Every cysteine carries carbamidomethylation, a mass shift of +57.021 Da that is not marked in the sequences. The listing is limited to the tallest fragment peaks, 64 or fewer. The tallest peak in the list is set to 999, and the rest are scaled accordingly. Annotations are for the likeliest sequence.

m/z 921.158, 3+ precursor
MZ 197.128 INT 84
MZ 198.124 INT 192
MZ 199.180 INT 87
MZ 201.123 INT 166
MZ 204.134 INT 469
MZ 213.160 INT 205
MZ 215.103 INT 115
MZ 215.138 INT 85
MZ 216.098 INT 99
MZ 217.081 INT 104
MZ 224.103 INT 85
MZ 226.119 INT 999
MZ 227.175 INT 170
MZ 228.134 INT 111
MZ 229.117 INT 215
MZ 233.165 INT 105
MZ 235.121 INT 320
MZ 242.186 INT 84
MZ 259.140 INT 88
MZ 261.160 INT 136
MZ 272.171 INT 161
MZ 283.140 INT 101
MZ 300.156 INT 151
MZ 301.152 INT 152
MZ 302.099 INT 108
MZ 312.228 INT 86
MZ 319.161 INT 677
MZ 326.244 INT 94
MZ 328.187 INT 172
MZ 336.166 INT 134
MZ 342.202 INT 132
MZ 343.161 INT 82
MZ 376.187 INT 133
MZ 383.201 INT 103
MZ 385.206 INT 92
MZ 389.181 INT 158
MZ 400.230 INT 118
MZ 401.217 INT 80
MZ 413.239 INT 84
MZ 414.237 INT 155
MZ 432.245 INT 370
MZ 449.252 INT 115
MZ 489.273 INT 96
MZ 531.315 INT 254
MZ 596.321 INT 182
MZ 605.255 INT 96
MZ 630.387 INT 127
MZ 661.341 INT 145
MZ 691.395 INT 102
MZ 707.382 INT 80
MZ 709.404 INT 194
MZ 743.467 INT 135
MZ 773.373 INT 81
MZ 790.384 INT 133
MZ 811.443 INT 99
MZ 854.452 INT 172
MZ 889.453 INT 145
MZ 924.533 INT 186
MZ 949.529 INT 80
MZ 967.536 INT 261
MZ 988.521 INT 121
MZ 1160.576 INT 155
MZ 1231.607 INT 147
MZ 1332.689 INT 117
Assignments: 400.23 y3, 661.34 y5, 790.38 y6, 889.45 y7, 988.52 y8, 1160.58 y10, 1231.61 y11, 215.10 b2, 328.19 b3, 1332.69 b12, 383.20 y3-NH3, 707.38 b13-H2O++
Matches:
- DVLNILHNLQGDVVAGDVVEFNPQR (90%)
Molecular formula: C121H193N35O39; Cleavages seen: 10 of 24; Precursor neutral mass: 2760.452 Da; Order not shown by the fragments: D1-V2, N4-D12, G16-D17, F21-N22, P23-R25

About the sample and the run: Digestion: trypsin. Fragmentation technique: HCD.